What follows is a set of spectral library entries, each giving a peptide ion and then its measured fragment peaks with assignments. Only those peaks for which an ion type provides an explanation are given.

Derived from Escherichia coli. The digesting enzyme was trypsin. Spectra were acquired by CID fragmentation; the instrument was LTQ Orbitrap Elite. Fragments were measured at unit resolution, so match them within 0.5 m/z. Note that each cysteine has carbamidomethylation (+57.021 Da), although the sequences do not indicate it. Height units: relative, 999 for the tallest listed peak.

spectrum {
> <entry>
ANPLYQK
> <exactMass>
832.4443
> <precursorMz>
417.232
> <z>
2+
m/z | Rel. Int. | Ion
128.9 | 87 | y1-H2O
147.0 | 90 | y1
158.0 | 85 | a2
168.9 | 310 | b2-NH3
185.9 | 955 | b2
275.2 | 27 | y2
283.1 | 26 | b3
324.6 | 36 | y5^2
379.3 | 21 | b4-NH3
396.2 | 24 | b4
438.3 | 57 | y3
439.2 | 15 | y3 iso1
531.2 | 149 | a5
648.3 | 999 | y5
649.4 | 154 | y5 iso1
}
How sure: 99%

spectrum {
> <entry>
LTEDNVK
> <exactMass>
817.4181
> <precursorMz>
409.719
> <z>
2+
m/z | Rel. Int. | Ion
146.9 | 999 | y1
186.9 | 363 | a2
197.0 | 72 | b2-H2O
215.0 | 402 | b2
246.0 | 143 | y2
326.1 | 50 | b3-H2O
400.8 | 87 | parent-H2O^2
604.1 | 494 | y5
605.2 | 129 | y5 iso1
705.2 | 97 | y6
}
How sure: 99%

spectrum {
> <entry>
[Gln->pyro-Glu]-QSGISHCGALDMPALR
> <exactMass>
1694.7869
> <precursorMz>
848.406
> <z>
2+
m/z | Rel. Int. | Ion
288.3 | 49 | y2
439.3 | 84 | y4-NH3 or b5-NH3
456.2 | 333 | y4
457.3 | 85 | y4 iso1
565.3 | 94 | a6
575.4 | 128 | b6-H2O
587.3 | 999 | y5
588.3 | 154 | y5 iso1
593.1 | 92 | b6
702.2 | 99 | y6
753.3 | 80 | b7
810.2 | 78 | b8
943.4 | 406 | y9
944.2 | 184 | y9 iso1
994.3 | 90 | b10
1103.3 | 276 | y10
1109.2 | 301 | b11
1240.3 | 108 | b12 or y11
1408.7 | 44 | b14
}
How sure: 99%